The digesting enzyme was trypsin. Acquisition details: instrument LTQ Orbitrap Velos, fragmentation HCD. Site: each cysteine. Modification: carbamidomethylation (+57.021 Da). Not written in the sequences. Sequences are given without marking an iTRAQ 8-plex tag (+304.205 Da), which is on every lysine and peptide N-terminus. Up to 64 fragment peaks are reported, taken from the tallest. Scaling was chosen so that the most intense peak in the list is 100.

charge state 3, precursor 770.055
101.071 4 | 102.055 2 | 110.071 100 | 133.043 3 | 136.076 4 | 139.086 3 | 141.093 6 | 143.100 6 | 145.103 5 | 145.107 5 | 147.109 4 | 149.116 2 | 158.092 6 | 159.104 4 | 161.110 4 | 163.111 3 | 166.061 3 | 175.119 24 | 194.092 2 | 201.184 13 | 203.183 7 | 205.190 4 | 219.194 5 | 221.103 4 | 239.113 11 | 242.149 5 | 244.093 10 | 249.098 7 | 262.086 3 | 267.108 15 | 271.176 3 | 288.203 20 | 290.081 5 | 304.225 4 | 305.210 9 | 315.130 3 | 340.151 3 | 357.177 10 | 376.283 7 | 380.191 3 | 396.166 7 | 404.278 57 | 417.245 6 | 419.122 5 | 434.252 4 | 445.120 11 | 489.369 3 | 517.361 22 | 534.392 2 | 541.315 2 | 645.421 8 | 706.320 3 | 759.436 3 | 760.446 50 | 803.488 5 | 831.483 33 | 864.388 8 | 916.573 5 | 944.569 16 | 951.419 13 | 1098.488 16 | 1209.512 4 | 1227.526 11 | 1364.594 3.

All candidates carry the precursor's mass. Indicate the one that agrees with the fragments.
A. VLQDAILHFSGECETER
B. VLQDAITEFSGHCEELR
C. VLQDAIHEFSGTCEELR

C, VLQDAIHEFSGTCEELR. b and y ions matched in the spectrum: 8 for A, 11 for B and 16 for C.

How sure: very strong
Annotated peaks:
immonium Q 101.071
immonium E 102.055
immonium H 110.071
immonium C(cam) 133.043
y1-17 158.092
y1 175.119
internal-HE-28 239.113
internal-LQ 242.149
internal-QD 244.093
internal-HE-18 249.098
internal-TC 262.086
internal-HE 267.108
y2-17 271.176
y2 288.203
internal-CE 290.081
intact tag 305.210
internal-QDA 315.130
internal-LQD 357.177
a1 376.283
internal-IHE 380.191
b1 404.278
y3 417.245
internal-CEE 419.122
a2 489.369
b2 517.361
b7(2+) 541.315
b3 645.421
y5 706.320
b4 760.446
a5 803.488
b5 831.483
y7 864.388
a6 916.573
b6 944.569
y8 951.419
y9 1098.488
y10-18 1209.512
y10 1227.526
y11 1364.594